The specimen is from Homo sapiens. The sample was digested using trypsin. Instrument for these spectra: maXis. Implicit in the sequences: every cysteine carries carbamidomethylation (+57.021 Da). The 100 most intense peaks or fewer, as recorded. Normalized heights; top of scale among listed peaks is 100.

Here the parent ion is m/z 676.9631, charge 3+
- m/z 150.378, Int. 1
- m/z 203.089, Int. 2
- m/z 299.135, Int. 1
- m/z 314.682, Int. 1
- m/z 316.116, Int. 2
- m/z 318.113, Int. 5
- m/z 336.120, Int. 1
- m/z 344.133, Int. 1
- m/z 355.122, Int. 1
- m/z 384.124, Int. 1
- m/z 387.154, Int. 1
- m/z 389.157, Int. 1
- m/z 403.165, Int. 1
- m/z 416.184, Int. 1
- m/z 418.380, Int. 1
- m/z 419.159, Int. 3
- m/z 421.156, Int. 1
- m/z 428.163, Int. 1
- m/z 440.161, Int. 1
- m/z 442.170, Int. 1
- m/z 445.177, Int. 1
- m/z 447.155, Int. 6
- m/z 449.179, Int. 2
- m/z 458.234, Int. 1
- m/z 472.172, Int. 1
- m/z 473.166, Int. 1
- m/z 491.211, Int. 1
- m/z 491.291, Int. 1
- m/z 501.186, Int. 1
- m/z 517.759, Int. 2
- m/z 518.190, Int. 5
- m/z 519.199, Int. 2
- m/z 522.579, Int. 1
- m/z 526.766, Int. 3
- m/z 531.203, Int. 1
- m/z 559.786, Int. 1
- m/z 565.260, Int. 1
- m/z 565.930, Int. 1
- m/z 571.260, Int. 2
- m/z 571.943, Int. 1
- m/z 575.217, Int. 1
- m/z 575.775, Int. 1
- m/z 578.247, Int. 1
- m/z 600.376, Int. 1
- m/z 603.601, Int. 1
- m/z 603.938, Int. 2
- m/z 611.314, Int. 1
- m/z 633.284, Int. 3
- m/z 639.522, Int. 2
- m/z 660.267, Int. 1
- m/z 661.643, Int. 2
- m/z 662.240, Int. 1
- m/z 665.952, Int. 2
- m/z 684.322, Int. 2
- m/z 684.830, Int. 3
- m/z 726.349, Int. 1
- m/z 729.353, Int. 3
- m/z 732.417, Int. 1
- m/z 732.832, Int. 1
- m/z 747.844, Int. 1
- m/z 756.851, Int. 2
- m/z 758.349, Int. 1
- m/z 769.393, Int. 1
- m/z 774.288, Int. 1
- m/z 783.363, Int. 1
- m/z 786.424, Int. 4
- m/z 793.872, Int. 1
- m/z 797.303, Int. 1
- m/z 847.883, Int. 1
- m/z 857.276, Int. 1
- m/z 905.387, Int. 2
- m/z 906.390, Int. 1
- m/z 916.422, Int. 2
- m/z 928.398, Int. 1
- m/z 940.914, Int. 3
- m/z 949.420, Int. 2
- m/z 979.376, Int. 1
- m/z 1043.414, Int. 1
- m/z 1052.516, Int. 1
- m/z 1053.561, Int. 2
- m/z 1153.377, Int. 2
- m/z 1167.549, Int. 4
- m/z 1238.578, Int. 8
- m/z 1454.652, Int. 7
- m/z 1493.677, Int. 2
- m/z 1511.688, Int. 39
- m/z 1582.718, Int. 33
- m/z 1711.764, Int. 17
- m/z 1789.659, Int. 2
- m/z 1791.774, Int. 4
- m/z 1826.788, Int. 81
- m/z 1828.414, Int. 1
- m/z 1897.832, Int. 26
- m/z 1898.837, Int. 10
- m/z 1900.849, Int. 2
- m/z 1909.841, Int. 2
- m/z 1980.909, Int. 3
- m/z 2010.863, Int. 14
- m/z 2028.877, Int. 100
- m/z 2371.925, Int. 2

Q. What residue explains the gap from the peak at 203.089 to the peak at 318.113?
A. Between the peaks lies a gap of 115.024, matching aspartate (D), for which the residue mass is 115.027.

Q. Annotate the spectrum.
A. 2028.877 parent | 1826.788 y_17 | 1511.688 y_14 | 1582.718 y_15 | 1897.832 y_18 | 1711.764 y_16 | 1898.837 y_18 13C | 1238.578 y_11 | 1454.652 y_13 | 447.155 b_4 | 518.190 b_5 | 318.113 b_3 | 786.424 y_7 | 1167.549 y_10 | 526.766 y_9^2 | 633.284 y_18^3 | 940.914 y_18-NH3^2 | 684.830 y_12^2 13C | 419.159 a_4 | 1493.677 y_14-H2O | 905.387 y_17-NH3^2 | 949.420 y_18^2 | 316.116 internal ADE | 684.322 y_12^2 | 203.089 b_2 | 571.260 y_16^3 | 517.759 y_9-H2O^2 | 575.217 b_6 | 662.240 b_7 | 1052.516 y_9 | 747.844 y_14-NH3^2 | 783.363 y_15-NH3^2 | 847.883 y_16-NH3^2 | 387.154 internal ADEA | 458.234 y_8^2 | 575.775 y_10-NH3^2 | 314.682 y_5^2 | 769.393 y_7-NH3 | 491.291 y_4

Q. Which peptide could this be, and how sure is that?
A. MADEAGSEADHEGTHSTKR - 0.99